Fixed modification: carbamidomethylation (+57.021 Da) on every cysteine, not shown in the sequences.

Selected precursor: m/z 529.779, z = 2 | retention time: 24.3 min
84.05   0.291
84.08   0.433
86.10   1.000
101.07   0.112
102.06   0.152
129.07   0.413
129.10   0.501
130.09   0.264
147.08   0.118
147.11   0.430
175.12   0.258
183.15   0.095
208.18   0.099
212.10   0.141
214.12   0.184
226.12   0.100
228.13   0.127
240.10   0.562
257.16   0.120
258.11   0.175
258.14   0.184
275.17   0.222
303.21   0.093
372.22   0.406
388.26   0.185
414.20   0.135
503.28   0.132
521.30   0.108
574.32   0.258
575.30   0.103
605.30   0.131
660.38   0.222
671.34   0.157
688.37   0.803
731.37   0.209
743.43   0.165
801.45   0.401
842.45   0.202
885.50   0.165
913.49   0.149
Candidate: EQLNADIQK
Posterior probability: 99%
Theoretical neutral mass: 1057.5404 Da
Share of listed intensity explained: 65%
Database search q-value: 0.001
Precursor neutral mass: 1057.543 Da
Stretches of unproven order: E1-Q2
Peak identities: y1 (147.11), y2 (275.17), y3 (388.26), y4 (503.28), y5 (574.32), y6 (688.37), y7 (801.45), b2 (258.11), y1-18 (129.10), y1-17 (130.09), y2-18 (257.16), y6-17 (671.34), b2-18 (240.10), a1 (102.06), int. LN (228.13), int. LNAD (414.20), immonium E-18 (84.05), immonium K-17 (84.08), immonium L/I (86.10), immonium Q (101.07)

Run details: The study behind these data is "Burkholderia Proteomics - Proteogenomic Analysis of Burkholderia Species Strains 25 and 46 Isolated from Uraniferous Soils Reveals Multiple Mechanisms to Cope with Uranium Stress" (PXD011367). The analysed material came from Burkholderia sp. H5.7(2011). The sample: strain: SRS-46; genome: SAMN08567954; material: cells; treatment: untreated (no uranium); dose: 0 µM uranium; time: 1 day; medium: 4 M medium with 0.04% yeast extract. Digestion: trypsin. Data acquired on Q Exactive.